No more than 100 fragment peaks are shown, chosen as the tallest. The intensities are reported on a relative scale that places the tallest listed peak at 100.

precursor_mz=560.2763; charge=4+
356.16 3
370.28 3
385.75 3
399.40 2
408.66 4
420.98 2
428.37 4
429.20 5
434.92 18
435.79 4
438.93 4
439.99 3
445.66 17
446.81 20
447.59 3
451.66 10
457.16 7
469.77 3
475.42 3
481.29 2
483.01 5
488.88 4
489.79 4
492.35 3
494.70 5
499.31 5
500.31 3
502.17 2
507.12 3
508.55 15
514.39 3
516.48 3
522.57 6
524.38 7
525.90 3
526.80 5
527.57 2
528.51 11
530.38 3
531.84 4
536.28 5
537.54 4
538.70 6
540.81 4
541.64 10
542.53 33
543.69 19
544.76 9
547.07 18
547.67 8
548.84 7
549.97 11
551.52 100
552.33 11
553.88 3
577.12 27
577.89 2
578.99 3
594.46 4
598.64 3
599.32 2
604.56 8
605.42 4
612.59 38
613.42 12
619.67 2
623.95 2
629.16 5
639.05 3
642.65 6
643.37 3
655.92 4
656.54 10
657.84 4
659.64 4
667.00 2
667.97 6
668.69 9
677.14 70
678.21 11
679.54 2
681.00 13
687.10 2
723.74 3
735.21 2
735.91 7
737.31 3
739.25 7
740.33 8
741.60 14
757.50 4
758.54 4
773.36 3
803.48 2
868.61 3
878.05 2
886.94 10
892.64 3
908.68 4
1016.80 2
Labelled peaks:
y10 2+ 577.12
y11 2+ 612.59
y12 2+ 677.14
y12 3+ 451.66
y13 2+ 741.60
y14 3+ 528.51
b5 656.54
First choice: QWLIDTEEATSPHFGEIHK (prob. 95%)
Modifications: none
Monoisotopic mass: 2237.0753 Da
Error: +0.4 ppm
Matched intensity: 22%
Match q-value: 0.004
Residues the ladder does not order: Q1-D5, T10-K19

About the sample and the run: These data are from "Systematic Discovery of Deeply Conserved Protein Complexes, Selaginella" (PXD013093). The biological material was derived from Selaginella moellendorffii. Sample details: run type: fraction series; material: green tissue; extract: native protein extract, size exclusion chromatography; fraction: SEC fraction 33. The protease used was trypsin. The mass spectrometer was Orbitrap Fusion Lumos. Fragment masses are of low resolution, good to about 0.5 m/z.